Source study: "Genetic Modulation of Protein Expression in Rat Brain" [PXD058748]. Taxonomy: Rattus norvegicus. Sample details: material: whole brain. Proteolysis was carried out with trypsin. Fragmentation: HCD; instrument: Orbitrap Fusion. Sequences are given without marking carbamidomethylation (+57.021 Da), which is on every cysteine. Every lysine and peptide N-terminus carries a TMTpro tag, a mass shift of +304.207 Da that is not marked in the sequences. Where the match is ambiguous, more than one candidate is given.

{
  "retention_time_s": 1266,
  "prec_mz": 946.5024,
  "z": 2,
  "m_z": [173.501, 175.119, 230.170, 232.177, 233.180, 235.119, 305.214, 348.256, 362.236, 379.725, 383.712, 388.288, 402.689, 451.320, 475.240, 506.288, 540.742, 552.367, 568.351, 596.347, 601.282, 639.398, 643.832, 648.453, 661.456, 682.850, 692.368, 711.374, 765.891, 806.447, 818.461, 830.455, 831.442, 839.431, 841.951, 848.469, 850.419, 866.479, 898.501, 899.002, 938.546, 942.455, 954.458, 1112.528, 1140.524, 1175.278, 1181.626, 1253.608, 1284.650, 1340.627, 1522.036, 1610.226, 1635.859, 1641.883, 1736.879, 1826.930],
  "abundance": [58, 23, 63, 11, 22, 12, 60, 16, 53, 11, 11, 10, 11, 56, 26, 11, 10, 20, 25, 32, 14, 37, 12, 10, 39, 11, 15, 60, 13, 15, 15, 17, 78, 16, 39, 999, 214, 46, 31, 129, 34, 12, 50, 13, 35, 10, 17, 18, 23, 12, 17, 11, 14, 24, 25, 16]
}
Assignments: 711.374 -> b_4, 305.214 -> cleaved tag, 451.320 -> y_1, 362.236 -> b_1, 954.458 -> b_6, 639.398 -> y_3, 1140.524 -> b_8, 938.546 -> y_6, 596.347 -> b_3, 568.351 -> a_3, 552.367 -> y_2, 1253.608 -> b_9, 1181.626 -> y_8, 839.431 -> b_5, 765.891 -> y_11^2, 1112.528 -> a_8, 1340.627 -> b_10
Assignment: GPHDQDGELSTK - 99%
Modifications: only the fixed ones | Chemical formula: C68[13C]14H132N18[15N]4O28 | Mass error: -1.6 ppm | Intensity explained: 21% | Bond coverage: 9 of 11 | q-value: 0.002 | Stretches of unproven order: P2-H3, G7-E8